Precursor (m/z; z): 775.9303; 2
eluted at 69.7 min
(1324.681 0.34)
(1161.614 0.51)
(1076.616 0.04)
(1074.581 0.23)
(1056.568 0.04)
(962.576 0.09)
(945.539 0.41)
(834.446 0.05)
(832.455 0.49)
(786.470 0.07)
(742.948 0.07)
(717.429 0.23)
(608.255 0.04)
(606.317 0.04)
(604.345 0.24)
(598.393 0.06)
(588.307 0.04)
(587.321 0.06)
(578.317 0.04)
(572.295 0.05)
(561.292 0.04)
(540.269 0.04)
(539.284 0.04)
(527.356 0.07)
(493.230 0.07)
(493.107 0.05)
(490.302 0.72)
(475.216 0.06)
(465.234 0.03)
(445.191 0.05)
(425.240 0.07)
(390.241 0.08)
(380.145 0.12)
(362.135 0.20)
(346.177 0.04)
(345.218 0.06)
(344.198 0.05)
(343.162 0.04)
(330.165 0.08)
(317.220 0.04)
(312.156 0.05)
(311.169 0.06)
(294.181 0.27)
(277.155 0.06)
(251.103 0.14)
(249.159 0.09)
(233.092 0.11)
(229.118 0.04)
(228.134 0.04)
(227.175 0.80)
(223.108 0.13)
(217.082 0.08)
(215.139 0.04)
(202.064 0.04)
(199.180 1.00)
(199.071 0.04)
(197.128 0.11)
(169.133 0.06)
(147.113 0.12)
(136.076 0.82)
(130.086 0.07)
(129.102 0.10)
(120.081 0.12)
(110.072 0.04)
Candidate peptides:
1) LLYSEIDLNPVFK - high
Explained intensity: 87%
Observed mass: 1549.846 Da
What each peak is:
- imm. F, 120.081
- y1-H2O, 129.102
- y1-NH3, 130.086
- imm. Y, 136.076
- y1, 147.113
- int(PV-CO), 169.133
- int(PV), 197.128
- int(SE-H2O), 199.071
- a2, 199.180
- int(SE), 217.082
- int(YS-CO), 223.108
- b2, 227.175
- int(LN), 228.134
- int(ID), 229.118
- int(YS-H2O), 233.092
- int(YS), 251.103
- y2-NH3, 277.155
- y2, 294.181
- int(NPV), 311.169
- int(SEI-H2O), 312.156
- int(SEI), 330.165
- int(DLN), 343.162
- int(PVF), 344.198
- int(YSE-H2O), 362.135
- int(YSE), 380.145
- b3, 390.241
- int(SEID), 445.191
- y4, 490.302
- int(LYSE), 493.230
- a5, 578.317
- y5-NH3, 587.321
- b5-H2O, 588.307
- y5, 604.345
- b5, 606.317
- y6, 717.429
- y7, 832.455
- y8, 945.539
- y9-H2O, 1056.568
- y9, 1074.581
- y10, 1161.614
- y11, 1324.681

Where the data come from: Sample organism: Maribacter sp. MAR_2009_72. The sample: strain: MAR_2009_72 (DSM 29384); material: cells; medium: HaHa_100V with 0.3 g/L casamino acids; treatment: galactose; dose: 2 g/L; time: harvest at OD600 0.25. Enzyme: trypsin. Note that the data were acquired on Q Exactive HF with HCD fragmentation.